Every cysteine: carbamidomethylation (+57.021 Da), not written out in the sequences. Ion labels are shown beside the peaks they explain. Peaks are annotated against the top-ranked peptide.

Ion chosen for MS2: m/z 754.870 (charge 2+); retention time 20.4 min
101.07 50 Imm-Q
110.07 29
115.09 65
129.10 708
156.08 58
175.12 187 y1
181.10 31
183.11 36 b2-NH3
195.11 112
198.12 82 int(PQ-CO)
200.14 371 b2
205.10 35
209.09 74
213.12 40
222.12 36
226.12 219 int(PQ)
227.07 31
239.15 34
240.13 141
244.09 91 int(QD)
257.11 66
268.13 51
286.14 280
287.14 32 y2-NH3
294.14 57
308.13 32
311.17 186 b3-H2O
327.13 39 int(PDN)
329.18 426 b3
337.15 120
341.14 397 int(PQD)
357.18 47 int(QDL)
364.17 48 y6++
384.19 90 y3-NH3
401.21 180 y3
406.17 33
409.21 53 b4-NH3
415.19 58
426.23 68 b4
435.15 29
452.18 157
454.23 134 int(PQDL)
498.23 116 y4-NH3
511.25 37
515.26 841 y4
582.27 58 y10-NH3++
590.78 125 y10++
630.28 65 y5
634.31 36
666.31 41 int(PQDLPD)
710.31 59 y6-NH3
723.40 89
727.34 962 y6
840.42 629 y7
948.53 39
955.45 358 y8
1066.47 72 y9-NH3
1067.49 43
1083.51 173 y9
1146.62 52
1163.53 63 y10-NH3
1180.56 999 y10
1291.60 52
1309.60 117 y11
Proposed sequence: AKEPQDLPDNPER
Confidence: 0.99
Molecular formula: C63H101N19O24
Explained intensity: 74%
Measured neutral mass: 1507.725 Da
Order not shown by the fragments: A1-K2, P11-E12

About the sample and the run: Sample conditions: run type: standard. Tandem mass spectra were obtained by HCD. The sample consists of synthetic peptides.